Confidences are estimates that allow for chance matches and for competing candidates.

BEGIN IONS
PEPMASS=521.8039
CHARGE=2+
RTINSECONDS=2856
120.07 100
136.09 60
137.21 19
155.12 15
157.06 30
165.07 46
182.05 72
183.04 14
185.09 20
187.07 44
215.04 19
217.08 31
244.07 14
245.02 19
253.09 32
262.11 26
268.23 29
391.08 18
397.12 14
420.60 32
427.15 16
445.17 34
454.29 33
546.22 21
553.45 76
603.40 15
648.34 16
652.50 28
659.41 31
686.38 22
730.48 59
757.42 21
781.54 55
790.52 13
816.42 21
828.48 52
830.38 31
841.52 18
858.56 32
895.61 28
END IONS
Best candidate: FNEVVSVLK[+8.0142]
Estimated confidence: firm
Other candidates: none close
Mods: a heavy SILAC label on K9; Chemical formula: C42[13C]6H79N9[15N]2O14; Mass error: -1.7 ppm; Share of listed intensity explained: 30%; Bonds covered: 7 of 8; Protein: Unconventional myosin-VI (MYO6, Q9UM54); Position in protein: 853-861; Species: Homo sapiens; Observed mass: 1041.593 Da
Peak labels: 553.45 (y5), 781.54 (y7), 454.29 (y4), 268.23 (y2), 895.61 (y8), 652.50 (y6), 262.11 (b2), 757.42 (b7-18), 245.02 (b2-17), 391.08 (b3), 648.34 (a6), 155.12 (y1), 244.07 (b2-18)

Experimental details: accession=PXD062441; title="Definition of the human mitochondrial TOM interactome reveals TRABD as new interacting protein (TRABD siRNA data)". Sample origin: Homo sapiens. Sample conditions: strain: HEK293 Flp-In T-REx; material: whole cell lysate; medium: SILAC DMEM high glucose with 10% dialyzed FBS; time: 72 h after siRNA transfection; silac mix: TRABD siRNA versus non-targeting siRNA. Peptides were produced with trypsin as the protease. The instrument in this experiment was Orbitrap Ascend; ions were fragmented by HCD. Expect fragment mass errors of up to 0.5 m/z.